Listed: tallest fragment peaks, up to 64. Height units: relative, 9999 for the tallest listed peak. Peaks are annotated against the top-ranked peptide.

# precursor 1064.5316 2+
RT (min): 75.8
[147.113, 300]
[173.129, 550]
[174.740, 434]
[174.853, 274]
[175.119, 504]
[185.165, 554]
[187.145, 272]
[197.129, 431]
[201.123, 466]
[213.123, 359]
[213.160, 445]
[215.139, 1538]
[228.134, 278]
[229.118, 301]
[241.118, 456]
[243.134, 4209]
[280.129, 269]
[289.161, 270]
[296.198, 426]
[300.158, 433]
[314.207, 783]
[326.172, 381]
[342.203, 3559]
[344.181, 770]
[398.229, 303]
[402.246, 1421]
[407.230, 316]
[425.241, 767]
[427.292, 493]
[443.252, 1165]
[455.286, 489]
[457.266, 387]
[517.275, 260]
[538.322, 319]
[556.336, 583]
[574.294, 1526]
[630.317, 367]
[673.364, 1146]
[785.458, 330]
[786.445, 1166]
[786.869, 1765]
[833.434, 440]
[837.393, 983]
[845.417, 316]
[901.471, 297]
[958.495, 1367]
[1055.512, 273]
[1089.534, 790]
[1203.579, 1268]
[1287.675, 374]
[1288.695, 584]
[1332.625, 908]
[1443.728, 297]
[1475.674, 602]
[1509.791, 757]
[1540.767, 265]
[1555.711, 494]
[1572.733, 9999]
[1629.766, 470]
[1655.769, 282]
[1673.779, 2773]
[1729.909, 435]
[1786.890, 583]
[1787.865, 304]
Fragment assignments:
175.119	y1
185.165	internal VI-28
201.123	internal EV-28
213.123	internal PE[Methyl]-28
213.160	internal VI
215.139	a2
228.134	internal LN
229.118	internal EV
241.118	internal PE[Methyl]
243.134	b2
289.161	y2
314.207	a3
342.203	b3
402.246	y3
427.292	a4
443.252	internal EVIT
455.286	b4
517.275	y4
538.322	b5-18
556.336	b5
574.294	y5
673.364	y6
786.445	y7
786.869	y14^2
837.393	y15^2
901.471	y8
958.495	y9
1089.534	y10
1203.579	y11
1332.625	y12
1475.674	y13
1555.711	y14-17
1572.733	y14
1655.769	y15-18
1673.779	y15
Hits:
#1 LEVITPE[Methyl]ENMGDIVGDLNR	45%
#2 IEVITPE[Methyl]ENMGDIVGDLNR	45%
Neutral mass: 2127.049 Da

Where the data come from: The sample is from Maribacter sp. MAR_2009_72. Recorded for this sample: strain: MAR_2009_72 (DSM 29384); material: cells; medium: HaHa_100V with 0.3 g/L casamino acids; treatment: galactose; dose: 2 g/L; time: harvest at OD600 0.25. Proteins were cut into peptides with trypsin. Instrument: Q Exactive HF; fragmentation: HCD.